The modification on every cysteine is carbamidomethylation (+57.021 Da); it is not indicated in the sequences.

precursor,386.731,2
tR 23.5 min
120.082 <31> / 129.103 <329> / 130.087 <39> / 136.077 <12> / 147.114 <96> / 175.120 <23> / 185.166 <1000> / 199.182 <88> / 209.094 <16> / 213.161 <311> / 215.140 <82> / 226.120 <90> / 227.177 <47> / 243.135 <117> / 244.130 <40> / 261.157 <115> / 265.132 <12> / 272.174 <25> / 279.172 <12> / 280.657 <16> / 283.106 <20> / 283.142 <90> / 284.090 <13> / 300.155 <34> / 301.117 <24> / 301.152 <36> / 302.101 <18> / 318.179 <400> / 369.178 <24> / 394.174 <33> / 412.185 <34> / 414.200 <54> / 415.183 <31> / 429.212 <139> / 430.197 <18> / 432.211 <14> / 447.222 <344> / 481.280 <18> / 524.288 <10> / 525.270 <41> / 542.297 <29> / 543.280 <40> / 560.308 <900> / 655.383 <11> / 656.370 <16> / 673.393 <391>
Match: VLLEGNK, probability 0.99
Modified residues: none
Calculated mass: 771.4491 Da
Bonds covered: 6 of 6
Source protein: Large ribosomal subunit protein uL13 (LOC113507777, A0A7E5X019)
Residues: 28-34
Protein's organism: Trichoplusia ni
Measured neutral mass: 771.447 Da
Order not fixed by the main ion series: none
Fragment annotation: 129.103 (y1-H2O); 130.087 (y1-NH3); 147.114 (y1); 185.166 (a2); 199.182 (internal-LL-CO); 213.161 (b2); 215.140 (internal-LE-CO); 227.177 (internal-LL); 243.135 (internal-LE); 244.130 (y2-NH3); 261.157 (y2); 280.657 (y5++); 283.106 (internal-EGN-H2O); 300.155 (internal-LEG); 301.117 (internal-EGN); 301.152 (y3-NH3); 318.179 (y3); 414.200 (internal-LEGN); 429.212 (y4-H2O); 430.197 (y4-NH3); 447.222 (y4); 542.297 (y5-H2O); 543.280 (y5-NH3); 560.308 (y5); 655.383 (y6-H2O); 656.370 (y6-NH3); 673.393 (y6)

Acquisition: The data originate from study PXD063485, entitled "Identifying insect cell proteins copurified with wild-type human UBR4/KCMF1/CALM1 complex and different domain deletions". The origin of the sample is Trichoplusia ni. Experimental condition: strain: High Five cells; material: purified recombinant human UBR4/KCMF1/CALM1 complex with copurified insect proteins; extract: HisTrap affinity and size-exclusion purification. Digestion protease: trypsin. Instrument and fragmentation method: Orbitrap Exploris 480, HCD.